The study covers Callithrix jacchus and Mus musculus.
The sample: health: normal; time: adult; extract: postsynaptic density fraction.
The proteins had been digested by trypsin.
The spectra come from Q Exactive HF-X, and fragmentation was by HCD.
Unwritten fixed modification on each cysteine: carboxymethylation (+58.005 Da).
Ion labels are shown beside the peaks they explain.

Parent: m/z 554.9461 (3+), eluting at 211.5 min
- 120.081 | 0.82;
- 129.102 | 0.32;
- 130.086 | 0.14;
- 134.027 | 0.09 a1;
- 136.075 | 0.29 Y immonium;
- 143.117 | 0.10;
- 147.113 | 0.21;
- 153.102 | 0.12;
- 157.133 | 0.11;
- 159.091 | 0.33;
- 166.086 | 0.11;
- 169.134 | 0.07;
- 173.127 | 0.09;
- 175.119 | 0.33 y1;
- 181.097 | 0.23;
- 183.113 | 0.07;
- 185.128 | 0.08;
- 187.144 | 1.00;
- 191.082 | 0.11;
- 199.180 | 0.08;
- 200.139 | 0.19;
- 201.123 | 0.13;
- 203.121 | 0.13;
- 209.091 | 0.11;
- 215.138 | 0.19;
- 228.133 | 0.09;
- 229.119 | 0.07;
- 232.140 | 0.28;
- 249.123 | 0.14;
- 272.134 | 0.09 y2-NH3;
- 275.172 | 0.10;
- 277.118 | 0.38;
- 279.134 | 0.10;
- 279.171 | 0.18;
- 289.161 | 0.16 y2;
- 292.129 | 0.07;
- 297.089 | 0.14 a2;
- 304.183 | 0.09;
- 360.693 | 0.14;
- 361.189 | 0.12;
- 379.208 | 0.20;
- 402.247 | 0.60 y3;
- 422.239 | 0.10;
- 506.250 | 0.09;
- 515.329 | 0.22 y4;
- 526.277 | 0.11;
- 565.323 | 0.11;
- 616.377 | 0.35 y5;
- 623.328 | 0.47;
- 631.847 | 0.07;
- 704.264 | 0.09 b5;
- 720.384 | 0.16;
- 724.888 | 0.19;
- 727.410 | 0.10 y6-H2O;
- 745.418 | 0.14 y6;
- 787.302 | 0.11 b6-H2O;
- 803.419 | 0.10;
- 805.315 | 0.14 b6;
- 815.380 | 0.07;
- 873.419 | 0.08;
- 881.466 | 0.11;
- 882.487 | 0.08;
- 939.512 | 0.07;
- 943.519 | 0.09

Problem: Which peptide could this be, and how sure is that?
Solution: CYLHETLETIINR
Assignment confidence: 0.99

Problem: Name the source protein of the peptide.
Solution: 5'-AMP-activated protein kinase subunit gamma-1 (Prkag1, O54950, Mus musculus), residues 278 to 290 (not unique: other genes encoding it, 1).

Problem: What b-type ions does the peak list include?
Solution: b5 and b6.

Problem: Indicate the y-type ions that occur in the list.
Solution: y1, y2, y3, y4, y5 and y6.